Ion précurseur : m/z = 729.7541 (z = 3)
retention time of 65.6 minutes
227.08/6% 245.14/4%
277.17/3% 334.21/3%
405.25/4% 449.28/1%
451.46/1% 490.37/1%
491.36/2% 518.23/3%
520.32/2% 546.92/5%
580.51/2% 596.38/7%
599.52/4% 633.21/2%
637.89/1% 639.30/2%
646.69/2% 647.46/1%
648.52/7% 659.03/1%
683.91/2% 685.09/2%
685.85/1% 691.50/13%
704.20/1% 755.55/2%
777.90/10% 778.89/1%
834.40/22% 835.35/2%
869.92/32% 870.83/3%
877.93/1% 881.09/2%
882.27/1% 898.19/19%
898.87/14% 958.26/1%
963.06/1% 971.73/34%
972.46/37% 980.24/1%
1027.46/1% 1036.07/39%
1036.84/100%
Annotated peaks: y2 +EP 245.14; y5 +AGF 520.32; b4²⁺ 546.92; b8²⁺ 777.90; b9²⁺ +L 834.40; b10²⁺ +A 869.92; b11²⁺ +G 898.19; b12²⁺ +F 972.46; b13²⁺ +E 1036.84; y2-H2O 227.08
Likeliest peptide: [+304.2054]-LK[+304.2054]EIVTN[+0.9840]FLAGFEP
Estimated confidence: 0.90
Modified residues: an iTRAQ 8-plex tag on the N-terminus, an iTRAQ 8-plex tag on K2 and deamidation on N7
Backbone bonds with an ion: 7 of 13
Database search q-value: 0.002
Neutral mass: 2186.240 Da
Residues whose order the peaks leave open: L1-I4, V5-F8

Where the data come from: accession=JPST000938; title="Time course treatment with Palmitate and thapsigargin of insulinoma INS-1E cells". The sample derives from Rattus rattus. Conditions of this sample: material: INS-1E insulinoma cells; strain: INS-1E. Digested with trypsin. The instrument in this experiment was LTQ Orbitrap Velos; ions were fragmented by CID. The fragment scans are low resolution (about ±0.5 m/z).